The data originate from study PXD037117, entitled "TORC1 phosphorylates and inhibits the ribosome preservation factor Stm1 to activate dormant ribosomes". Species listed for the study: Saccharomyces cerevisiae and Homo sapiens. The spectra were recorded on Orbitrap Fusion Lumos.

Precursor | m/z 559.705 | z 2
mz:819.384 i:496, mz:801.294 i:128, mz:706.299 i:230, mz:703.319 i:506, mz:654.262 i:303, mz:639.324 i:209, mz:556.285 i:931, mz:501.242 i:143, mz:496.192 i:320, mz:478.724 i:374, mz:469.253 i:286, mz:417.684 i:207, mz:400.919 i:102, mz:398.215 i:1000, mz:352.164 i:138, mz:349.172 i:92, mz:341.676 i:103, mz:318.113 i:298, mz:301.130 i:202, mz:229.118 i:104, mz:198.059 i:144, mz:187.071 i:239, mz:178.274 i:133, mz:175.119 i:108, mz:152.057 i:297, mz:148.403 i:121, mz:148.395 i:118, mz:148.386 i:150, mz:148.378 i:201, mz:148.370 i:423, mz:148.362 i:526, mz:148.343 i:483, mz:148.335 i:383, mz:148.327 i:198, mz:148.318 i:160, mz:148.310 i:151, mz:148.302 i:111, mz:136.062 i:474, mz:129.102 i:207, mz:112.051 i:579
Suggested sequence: DAMM(+15.99)SAPGS(+79.97)R
Posterior probability: 0.99
Modifications: oxidation on M4 and phosphorylation on S9 | Molecular formula: C39H68N13O19PS2 | Calculated monoisotopic mass: 1117.3933 Da | Bonds covered: 5 of 9 | Order taken from the database: D1-A2, S5-A6, P7-S9
Peak labels: y1 at 175.119, y4 at 496.192, y6 at 654.262, y7 at 801.294, b2 at 187.071, b3 at 318.113, y4-H3PO4 at 398.215, y5-H3PO4 at 469.253, y6-H3PO4 at 556.285, y7-H3PO4 at 703.319, y7-H3PO4++ at 352.164, y8-H3PO4++ at 417.684